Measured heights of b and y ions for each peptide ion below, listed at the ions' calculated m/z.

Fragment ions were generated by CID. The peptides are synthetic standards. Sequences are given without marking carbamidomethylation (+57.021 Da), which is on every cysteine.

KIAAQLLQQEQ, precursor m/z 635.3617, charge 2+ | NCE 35
242.186,4 b2;
256.663,1 b5^2;
276.119,10 y2;
313.205,11 b6^2;
313.223,11 b3;
384.261,16 b4;
404.178,23 y3;
497.806,12 b9^2;
512.319,28 b5;
532.236,47 y4;
562.327,32 b10^2;
625.403,32 b6;
645.320,29 y5;
738.487,100 b7;
758.404,37 y6;
866.546,73 b8;
886.463,19 y7;
957.500,27 y8;
994.604,50 b9;
1028.537,14 y9;
1123.647,66 b10;
1141.621,1 y10

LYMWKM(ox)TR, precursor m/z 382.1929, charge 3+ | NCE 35
175.119,1 y1;
212.105,1 y3^2;
276.152,2 y4^2;
276.167,2 y2;
277.155,15 b2;
361.688,1 b5^2;
369.192,11 y5^2;
408.195,1 b3;
423.202,2 y3;
434.712,100 y6^2;
435.206,41 b6^2;
516.244,40 y7^2;
551.297,2 y4;
594.274,1 b4;
722.369,1 b5;
737.376,1 y5;
869.405,1 b6

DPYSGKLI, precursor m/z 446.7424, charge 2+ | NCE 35
132.102,8 y1;
213.087,23 b2;
245.186,17 y2;
259.171,1 y5^2;
324.653,2 b6^2;
340.703,68 y6^2;
373.281,5 y3;
376.150,49 b3;
381.195,15 b7^2;
389.229,49 y7^2;
430.302,69 y4;
463.182,28 b4;
517.334,100 y5;
520.204,3 b5;
648.299,22 b6;
680.398,63 y6;
761.383,53 b7;
777.451,1 y7

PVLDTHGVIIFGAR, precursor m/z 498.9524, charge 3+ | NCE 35
152.092,1 y3^2;
175.119,2 y1;
197.128,8 b2;
225.627,1 y4^2;
246.156,1 y2;
282.169,2 y5^2;
303.178,7 y3;
310.213,3 b3;
332.177,4 b6^2;
338.711,2 y6^2;
360.687,14 b7^2;
388.245,1 y7^2;
410.222,24 b8^2;
425.239,23 b4;
450.246,23 y4;
466.764,27 b9^2;
485.285,5 y9^2;
523.306,5 b10^2;
526.287,1 b5;
535.809,46 y10^2;
563.330,19 y5;
593.322,9 y11^2;
596.840,3 b11^2;
625.351,1 b12^2;
649.864,100 y12^2;
660.869,1 b13^2;
663.346,2 b6;
676.414,19 y6;
699.399,19 y13^2;
720.367,4 b7;
775.482,3 y7;
819.436,6 b8;
832.504,9 y8;
932.520,4 b9;
969.563,1 y9;
1045.604,1 b10

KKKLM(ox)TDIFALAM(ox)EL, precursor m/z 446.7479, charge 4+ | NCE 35
129.102,1 b2^2;
132.102,3 y1;
193.150,1 b3^2;
215.809,1 b5^3;
257.197,1 b2;
261.145,3 y2;
323.209,3 b5^2;
325.528,1 b8^3;
374.551,12 b9^3;
385.292,4 b3;
398.230,21 b10^3;
408.180,5 y3;
431.247,19 b7^2;
435.925,25 b11^3;
459.604,3 b12^3;
479.217,25 y4;
487.789,73 b8^2;
508.616,15 b13^3;
551.630,58 b14^3;
552.630,22 y14^3;
561.323,71 b9^2;
592.301,25 y5;
596.842,100 b10^2;
645.412,2 b5;
653.384,7 b11^2;
663.338,20 y6;
688.902,11 b12^2;
746.459,1 b6;
762.420,6 b13^2;
764.393,2 y13^2;
810.407,1 y7;
828.441,1 y14^2

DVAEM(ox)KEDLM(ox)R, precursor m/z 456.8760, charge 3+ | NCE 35
175.119,1 y1;
215.103,11 b2;
218.123,1 y3^2;
275.636,1 y4^2;
286.140,2 b3;
322.154,1 y2;
340.158,1 y5^2;
345.660,1 b6^2;
404.205,1 y6^2;
410.181,1 b7^2;
415.182,1 b4;
435.238,2 y3;
467.695,1 b8^2;
477.723,3 y7^2;
524.237,1 b9^2;
542.244,9 y8^2;
550.265,1 y4;
562.218,1 b5;
577.763,100 y9^2;
597.755,1 b10^2;
627.297,1 y10^2;
679.308,1 y5;
690.313,1 b6;
807.403,1 y6;
819.355,1 b7;
934.382,1 b8